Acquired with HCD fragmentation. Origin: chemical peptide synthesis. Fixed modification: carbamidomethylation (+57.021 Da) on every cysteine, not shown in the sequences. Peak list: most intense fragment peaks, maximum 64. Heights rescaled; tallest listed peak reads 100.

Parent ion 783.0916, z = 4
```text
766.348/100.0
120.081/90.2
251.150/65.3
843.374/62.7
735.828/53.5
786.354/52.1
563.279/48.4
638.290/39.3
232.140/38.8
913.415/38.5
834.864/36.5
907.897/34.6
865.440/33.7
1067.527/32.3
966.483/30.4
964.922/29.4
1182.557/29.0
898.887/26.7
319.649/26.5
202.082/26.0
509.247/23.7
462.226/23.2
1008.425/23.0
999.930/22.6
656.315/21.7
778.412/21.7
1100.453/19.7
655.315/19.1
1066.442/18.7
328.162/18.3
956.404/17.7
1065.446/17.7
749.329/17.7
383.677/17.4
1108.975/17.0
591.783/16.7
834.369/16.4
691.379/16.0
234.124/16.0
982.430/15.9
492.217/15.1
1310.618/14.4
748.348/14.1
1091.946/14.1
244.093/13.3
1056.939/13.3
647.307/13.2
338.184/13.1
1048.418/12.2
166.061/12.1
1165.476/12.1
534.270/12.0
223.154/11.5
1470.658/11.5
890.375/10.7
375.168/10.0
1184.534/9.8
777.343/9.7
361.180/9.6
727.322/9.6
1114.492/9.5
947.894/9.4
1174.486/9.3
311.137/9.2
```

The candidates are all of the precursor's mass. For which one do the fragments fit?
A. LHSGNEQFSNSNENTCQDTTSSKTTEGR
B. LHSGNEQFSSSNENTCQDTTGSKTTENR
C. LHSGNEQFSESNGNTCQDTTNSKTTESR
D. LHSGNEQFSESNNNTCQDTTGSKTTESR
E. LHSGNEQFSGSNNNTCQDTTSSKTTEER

It's A: LHSGNEQFSNSNENTCQDTTSSKTTEGR.

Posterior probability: 99%
Assignments:
- 232.14: y2
- 361.18: y3
- 462.23: y4
- 563.28: y5
- 691.38: y6
- 778.41: y7
- 865.44: y8
- 966.48: y9
- 1067.53: y10
- 534.27: y10(2+)
- 1182.56: y11
- 591.78: y11(2+)
- 1310.62: y12
- 1470.66: y13
- 735.83: y13(2+)
- 786.35: y14(2+)
- 843.37: y15(2+)
- 907.90: y16(2+)
- 964.92: y17(2+)
- 1008.43: y18(2+)
- 1065.45: y19(2+)
- 1108.98: y20(2+)
- 251.15: b2
- 338.18: b3
- 509.25: b5
- 638.29: b6
- 319.65: b6(2+)
- 766.35: b7
- 383.68: b7(2+)
- 913.42: b8
- 1114.49: b10
- 647.31: y12-NH3(2+)
- 727.32: y13-NH3(2+)
- 777.34: y14-H2O(2+)
- 834.37: y15-H2O(2+)
- 834.86: y15-NH3(2+)
- 898.89: y16-H2O(2+)
- 956.40: y17-NH3(2+)
- 999.93: y18-NH3(2+)
- 1056.94: y19-NH3(2+)
- 1100.45: y20-NH3(2+)
- 492.22: b5-NH3
- 311.14: b6-NH3(2+)
- 748.35: b7-H2O
- 749.33: b7-NH3
- 375.17: b7-NH3(2+)
- 982.43: b9-H2O
- 223.15: a2
- 202.08: internal SN
- 244.09: internal NE
- 120.08: imm F